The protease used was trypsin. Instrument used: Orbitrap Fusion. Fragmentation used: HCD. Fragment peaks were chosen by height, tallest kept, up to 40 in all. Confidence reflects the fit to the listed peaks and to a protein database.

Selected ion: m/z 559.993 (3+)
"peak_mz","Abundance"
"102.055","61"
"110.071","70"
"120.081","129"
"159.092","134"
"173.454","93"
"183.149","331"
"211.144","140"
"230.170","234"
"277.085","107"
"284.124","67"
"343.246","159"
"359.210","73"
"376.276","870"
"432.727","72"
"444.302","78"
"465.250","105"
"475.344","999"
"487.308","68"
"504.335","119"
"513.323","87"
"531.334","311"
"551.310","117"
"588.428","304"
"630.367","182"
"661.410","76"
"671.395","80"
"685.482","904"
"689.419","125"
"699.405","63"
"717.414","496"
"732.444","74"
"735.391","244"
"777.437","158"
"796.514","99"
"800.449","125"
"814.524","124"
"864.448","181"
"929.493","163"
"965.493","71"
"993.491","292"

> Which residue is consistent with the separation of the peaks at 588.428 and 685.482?
The difference is 97.054, which corresponds to proline (P), residue mass 97.053.

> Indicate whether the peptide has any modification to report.
Yes. To be listed: a TMT 6/10/11-plex tag on the N-terminus, oxidation on M5 and a TMT 6/10/11-plex tag on K10.

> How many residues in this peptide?
Number of residues: 10.

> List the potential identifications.
* [TMT6plex]-ITSWM[Oxidation]EPIVK[TMT6plex] [almost certain, 99%]

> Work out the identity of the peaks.
  102.06 E immonium
  159.09 W immonium
  183.15 internal PI-CO
  211.14 internal PI
  230.17 cleaved tag
  277.09 internal M[Oxidation]E
  343.25 y4++
  376.28 y1
  444.30 b2
  475.34 y2
  513.32 b3-H2O
  531.33 b3
  588.43 y3
  685.48 y4
  689.42 a4
  699.41 b4-H2O
  717.41 b4
  796.51 y5-H2O
  800.45 b5-CH4SO
  814.52 y5
  864.45 b5
  929.49 b6-CH4SO
  965.49 a6
  993.49 b6